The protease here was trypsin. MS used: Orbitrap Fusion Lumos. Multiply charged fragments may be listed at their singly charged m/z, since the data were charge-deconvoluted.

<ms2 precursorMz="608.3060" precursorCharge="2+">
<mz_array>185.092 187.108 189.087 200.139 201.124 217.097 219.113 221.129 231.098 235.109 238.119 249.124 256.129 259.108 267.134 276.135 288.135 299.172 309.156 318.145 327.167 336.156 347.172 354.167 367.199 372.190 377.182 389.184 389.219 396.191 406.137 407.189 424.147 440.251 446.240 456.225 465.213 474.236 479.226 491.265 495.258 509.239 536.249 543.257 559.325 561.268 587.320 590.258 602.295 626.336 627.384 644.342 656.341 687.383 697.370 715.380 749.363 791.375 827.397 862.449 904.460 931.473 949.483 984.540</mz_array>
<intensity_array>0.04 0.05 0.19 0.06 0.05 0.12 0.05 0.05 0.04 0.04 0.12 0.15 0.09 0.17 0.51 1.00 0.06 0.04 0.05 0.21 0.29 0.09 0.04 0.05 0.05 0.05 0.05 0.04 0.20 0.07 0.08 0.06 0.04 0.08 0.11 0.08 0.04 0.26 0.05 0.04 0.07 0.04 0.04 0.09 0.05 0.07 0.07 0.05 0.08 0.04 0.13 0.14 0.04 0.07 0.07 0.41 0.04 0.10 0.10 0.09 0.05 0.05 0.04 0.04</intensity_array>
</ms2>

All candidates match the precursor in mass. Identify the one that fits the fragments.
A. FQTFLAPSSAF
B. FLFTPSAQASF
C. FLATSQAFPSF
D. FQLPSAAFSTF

It is D, FQLPSAAFSTF.

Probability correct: 99%
Assignments: 185.092 -> int PS; 189.087 -> int ST; 217.097 -> int FS-18; 219.113 -> int AF; 235.109 -> int FS; 238.119 -> int PSA-18; 249.124 -> y2-18; 256.129 -> int PSA; 259.108 -> b2-17; 267.134 -> y2; 276.135 -> b2; 327.167 -> int PSAA; 336.156 -> y3-18; 354.167 -> y3; 372.190 -> b3-17; 377.182 -> int SAAF; 389.219 -> b3; 474.236 -> int PSAAF; 561.268 -> int PSAAFS; 626.336 -> b6-18; 644.342 -> b6; 687.383 -> a7; 697.370 -> b7-18; 715.380 -> b7; 827.397 -> y8; 862.449 -> b8; 931.473 -> b9-18; 949.483 -> b9